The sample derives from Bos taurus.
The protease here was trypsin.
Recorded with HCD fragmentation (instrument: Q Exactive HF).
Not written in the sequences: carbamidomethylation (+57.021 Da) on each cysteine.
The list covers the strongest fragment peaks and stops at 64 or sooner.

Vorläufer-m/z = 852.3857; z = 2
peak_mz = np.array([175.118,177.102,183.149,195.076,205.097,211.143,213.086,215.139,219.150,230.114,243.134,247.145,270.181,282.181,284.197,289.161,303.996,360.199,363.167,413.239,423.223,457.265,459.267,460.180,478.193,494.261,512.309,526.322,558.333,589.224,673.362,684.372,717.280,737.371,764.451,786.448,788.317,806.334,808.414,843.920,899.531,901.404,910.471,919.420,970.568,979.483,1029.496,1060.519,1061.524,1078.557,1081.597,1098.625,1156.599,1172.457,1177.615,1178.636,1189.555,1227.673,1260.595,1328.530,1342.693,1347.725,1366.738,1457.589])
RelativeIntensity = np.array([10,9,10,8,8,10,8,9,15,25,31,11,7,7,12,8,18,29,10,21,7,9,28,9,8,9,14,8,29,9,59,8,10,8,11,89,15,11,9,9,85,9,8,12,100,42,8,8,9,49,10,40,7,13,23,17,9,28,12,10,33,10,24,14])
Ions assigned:
- y9, 1060.519
- y10 +E, 1189.555
- y11 +A, 1260.595
- y9 iso1, 1061.524
Leading candidate: EDAQAENSSIMSFFK
Chance of being right: 0.60
Another precursor seems to contribute: GFGTDEQAIIDVVANR/2 at m/z 852.93, with y1 175.118, b2 205.097, y2 289.161, y3 360.199, b4 363.167, y4 459.267, b5 478.193, y5 558.333, y6 673.362, y7 786.448, b8 806.334, y8 899.531, b9 919.420, y9 970.568, y10 1098.625, y11 1227.673, y12 1342.693